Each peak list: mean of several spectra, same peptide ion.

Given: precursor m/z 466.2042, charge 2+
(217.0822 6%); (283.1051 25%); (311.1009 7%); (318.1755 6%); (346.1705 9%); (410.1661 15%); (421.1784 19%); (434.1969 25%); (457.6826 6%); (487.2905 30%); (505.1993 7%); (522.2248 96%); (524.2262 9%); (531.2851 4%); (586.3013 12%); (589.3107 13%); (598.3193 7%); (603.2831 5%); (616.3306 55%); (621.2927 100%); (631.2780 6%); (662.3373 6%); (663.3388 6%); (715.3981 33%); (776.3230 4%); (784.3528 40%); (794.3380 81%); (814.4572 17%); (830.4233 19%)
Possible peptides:
1. M[Oxidation]YVTMDR - 99%
Mods: oxidation on M1
Calculated monoisotopic mass: 930.3939 Da
Matched intensity: 53%
Cleavages seen: 4 of 6
Protein match: 2,3-bisphosphoglycerate-independent phosphoglycerate mutase (P30792)
Residues: 207-213
Organism: Zea mays
Peaks accounted for:
(217.0822 6%) (unknown); (283.1051 25%) (a2); (311.1009 7%) (b2); (318.1755 6%) (unknown); (346.1705 9%) (b3-CH4SO); (410.1661 15%) (b3); (421.1784 19%) (y3); (434.1969 25%) (parent-CH4SO²⁺); (457.6826 6%) (parent-NH3²⁺); (487.2905 30%) (unknown); (505.1993 7%) (y4-NH3); (522.2248 96%) (y4); (524.2262 9%) (unknown); (531.2851 4%) (unknown); (586.3013 12%) (unknown); (589.3107 13%) (unknown); (598.3193 7%) (unknown); (603.2831 5%) (y5-H2O); (616.3306 55%) (unknown); (621.2927 100%) (y5); (631.2780 6%) (unknown); (662.3373 6%) (unknown); (663.3388 6%) (unknown); (715.3981 33%) (unknown); (776.3230 4%) (unknown); (784.3528 40%) (y6); (794.3380 81%) (unknown); (814.4572 17%) (unknown); (830.4233 19%) (unknown)

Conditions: Species of origin: Zea mays. Fragmented using CID.